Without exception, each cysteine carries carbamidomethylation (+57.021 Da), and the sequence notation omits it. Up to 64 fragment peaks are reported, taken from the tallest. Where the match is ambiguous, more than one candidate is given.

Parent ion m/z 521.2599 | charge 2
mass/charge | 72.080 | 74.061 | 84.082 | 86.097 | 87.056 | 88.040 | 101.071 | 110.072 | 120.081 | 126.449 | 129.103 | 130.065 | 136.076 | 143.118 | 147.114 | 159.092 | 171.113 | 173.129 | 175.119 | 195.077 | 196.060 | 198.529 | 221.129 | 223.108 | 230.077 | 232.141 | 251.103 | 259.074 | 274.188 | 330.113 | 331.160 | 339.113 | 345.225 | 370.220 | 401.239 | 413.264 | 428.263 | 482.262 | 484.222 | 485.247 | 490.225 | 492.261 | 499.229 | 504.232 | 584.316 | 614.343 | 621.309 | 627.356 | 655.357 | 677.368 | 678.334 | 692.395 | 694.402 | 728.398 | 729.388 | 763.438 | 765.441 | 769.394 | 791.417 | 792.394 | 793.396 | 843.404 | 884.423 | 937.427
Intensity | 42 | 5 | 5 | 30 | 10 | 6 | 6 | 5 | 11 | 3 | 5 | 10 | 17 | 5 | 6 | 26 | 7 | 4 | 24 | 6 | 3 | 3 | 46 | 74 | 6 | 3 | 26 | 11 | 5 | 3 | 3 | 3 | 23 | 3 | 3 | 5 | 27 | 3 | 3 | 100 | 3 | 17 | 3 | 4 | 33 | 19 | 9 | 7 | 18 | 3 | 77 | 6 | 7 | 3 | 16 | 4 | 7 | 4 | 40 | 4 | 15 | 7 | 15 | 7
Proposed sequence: SYLGGNAFGR
P(correct): 98%
Modified residues: none
Elemental formula: C46H68N14O14
Theoretical neutral mass: 1040.5039 Da
Error: +1.3 ppm
Explained intensity: 36%
Cleavages seen: 5 of 9
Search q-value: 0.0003
Protein match: V-type proton ATPase subunit C (SMACR_08457, A0A8S8ZI23)
Position in protein: 341-350
Taxon: Sordaria macrospora
Neutral mass: 1040.505 Da
Termini: one end was not made by the enzyme
Order not shown by the fragments: S1-Y2, G5-F8
What each peak is:
* 175.119 = y1
* 232.141 = y2
* 621.309 = y6
* 678.334 = y7
* 791.417 = y8
* 251.103 = b2
* 331.160 = y7-NH3^2
* 223.108 = a2
* 86.097 = immonium L/I
* 87.056 = immonium N
* 120.081 = immonium F
* 136.076 = immonium Y

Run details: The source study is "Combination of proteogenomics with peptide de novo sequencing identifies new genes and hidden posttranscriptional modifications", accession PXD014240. Sample: Sordaria macrospora. Sample conditions: strain: R19027 (wild type); genotype: wild type; genome: PRJNA391581; material: mycelium; time: 7 days; medium: BMM liquid medium; method: trypsin digestion, pH 8. Enzyme: trypsin.